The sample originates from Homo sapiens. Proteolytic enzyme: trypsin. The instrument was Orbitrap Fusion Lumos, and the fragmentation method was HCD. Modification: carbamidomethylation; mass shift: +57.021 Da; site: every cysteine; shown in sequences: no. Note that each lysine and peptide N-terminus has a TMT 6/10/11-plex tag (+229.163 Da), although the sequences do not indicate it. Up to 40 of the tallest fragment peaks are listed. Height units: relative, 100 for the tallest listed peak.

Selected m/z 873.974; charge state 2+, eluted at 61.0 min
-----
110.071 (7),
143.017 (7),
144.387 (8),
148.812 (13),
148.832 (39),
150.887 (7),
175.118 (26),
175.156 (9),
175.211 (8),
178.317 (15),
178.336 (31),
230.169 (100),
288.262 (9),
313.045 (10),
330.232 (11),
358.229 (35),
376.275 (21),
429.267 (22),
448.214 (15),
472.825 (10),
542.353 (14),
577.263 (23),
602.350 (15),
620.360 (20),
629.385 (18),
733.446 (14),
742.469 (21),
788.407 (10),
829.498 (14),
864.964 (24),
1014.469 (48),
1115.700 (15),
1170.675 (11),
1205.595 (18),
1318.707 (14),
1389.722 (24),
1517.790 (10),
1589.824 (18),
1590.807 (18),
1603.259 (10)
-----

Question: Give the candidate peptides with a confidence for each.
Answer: {"QAISLSLVEEGSER": "confident, 99%"}

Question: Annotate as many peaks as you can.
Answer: 230.169 whole tag | 358.229 b1 | 175.118 y1 | 864.964 precursor-H2O^2+ | 1389.722 y13 | 577.263 y5 | 429.267 b2 | 742.469 b5 | 1205.595 y11 | 629.385 b4 | 448.214 y4 | 829.498 b6 | 1318.707 y12 | 542.353 b3 | 1170.675 b9 | 330.232 a1

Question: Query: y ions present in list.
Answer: y1, y4, y5, y11, y12 and y13.

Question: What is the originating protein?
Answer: Tight junction-associated protein 1 (TJAP1, Q5JTD0), residues 356 to 369.

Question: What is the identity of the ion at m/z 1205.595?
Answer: Ion: y11. m/z: 1205.595. Corresponds to the last 11 residues (SLSLVEEGSER), charge 1+.

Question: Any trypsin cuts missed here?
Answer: No missed sites.